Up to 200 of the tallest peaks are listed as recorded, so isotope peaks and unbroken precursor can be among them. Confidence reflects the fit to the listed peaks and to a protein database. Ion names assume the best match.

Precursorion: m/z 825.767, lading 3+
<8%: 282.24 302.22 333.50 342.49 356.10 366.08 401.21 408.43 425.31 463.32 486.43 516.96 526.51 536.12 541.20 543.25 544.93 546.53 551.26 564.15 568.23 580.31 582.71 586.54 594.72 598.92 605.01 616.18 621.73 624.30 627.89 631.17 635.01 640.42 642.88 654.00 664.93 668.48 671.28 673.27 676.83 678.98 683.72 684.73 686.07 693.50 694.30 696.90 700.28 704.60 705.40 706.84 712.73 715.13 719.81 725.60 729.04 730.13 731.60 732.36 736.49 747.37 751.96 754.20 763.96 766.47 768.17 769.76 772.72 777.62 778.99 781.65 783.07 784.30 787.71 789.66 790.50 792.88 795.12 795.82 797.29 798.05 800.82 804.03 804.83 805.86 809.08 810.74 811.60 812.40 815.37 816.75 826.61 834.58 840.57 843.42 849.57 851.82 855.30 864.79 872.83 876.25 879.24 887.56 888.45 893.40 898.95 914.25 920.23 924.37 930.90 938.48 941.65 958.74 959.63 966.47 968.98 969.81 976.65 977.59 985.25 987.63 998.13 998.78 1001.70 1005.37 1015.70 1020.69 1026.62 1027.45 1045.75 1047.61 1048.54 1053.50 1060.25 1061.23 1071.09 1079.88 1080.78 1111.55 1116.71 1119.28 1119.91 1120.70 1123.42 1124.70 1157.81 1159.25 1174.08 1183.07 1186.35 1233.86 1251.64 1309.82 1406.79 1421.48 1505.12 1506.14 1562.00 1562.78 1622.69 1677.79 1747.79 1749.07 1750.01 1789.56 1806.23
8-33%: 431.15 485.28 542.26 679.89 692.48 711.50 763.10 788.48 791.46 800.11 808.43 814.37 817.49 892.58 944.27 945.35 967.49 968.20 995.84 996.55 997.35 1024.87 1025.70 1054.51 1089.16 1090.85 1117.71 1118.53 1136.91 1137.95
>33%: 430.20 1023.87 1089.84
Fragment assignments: y4 (430.20); y6 +FD (692.48); y7 +V (791.46); y11 (1251.64); y17^2 (967.49); y20^2 +GAD (1089.16); b5 (542.26); b10 (1111.55); b16^2 (892.58); b18^2 +FD (1023.87); b20^2 +PE (1136.91); y4 M+1 (431.15); b5 M+1 (543.25); y6 M+1 (693.50)
Match: [+57.0215]-LKGADPEETILNAFKVFDPEGK
Estimated confidence: toss-up
Not ruled out: LK[+57.0215]GADPEETILNAFKVFDPEGK (long shot)
Localization is not certain.
Neutral mass: 2474.279 Da

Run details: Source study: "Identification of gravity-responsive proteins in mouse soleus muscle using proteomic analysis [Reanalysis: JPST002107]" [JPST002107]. Species sampled: Mus musculus. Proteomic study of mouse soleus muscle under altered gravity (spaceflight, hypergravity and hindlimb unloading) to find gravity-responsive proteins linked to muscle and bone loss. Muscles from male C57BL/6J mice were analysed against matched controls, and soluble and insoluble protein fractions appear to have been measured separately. Protease used: trypsin. Measured on LTQ Orbitrap Elite (CID). Fragment m/z values are accurate only to about 0.5.